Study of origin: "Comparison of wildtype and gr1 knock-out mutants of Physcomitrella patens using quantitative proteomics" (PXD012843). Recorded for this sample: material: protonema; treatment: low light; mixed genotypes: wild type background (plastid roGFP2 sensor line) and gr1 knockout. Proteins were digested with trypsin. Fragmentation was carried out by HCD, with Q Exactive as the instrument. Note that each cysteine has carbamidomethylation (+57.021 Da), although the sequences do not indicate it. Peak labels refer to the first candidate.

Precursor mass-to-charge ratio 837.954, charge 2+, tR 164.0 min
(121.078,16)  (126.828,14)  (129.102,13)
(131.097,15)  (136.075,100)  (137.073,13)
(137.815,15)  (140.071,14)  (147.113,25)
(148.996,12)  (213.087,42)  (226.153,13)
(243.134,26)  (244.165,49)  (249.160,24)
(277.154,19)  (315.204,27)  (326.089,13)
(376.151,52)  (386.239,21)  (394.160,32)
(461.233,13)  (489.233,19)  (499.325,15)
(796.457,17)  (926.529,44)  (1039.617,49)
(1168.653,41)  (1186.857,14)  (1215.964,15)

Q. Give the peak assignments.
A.
- 129.102: y1-H2O
- 136.075: imm Y
- 147.113: y1
- 213.087: b2-H2O
- 226.153: y2-H2O
- 243.134: internal LE
- 244.165: y2
- 249.160: internal YL-CO
- 277.154: internal YL
- 315.204: y3
- 376.151: b3-H2O
- 386.239: y4
- 394.160: b3
- 489.233: b4-H2O
- 499.325: y5
- 926.529: y9
- 1039.617: y10
- 1168.653: y11

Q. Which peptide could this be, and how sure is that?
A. ETYLELDQLALAAPK
Match probability: 0.99

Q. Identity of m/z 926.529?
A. m/z 926.529, ion y9, the last 9 residues (DQLALAAPK), charge 1+.

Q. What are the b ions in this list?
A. b3.

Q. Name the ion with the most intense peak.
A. m/z: 136.075 | Ion: imm Y | Description: the immonium ion of tyrosine

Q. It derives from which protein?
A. protein-serine/threonine phosphatase (LOC112284734, A9SWS6), residues 146 to 160.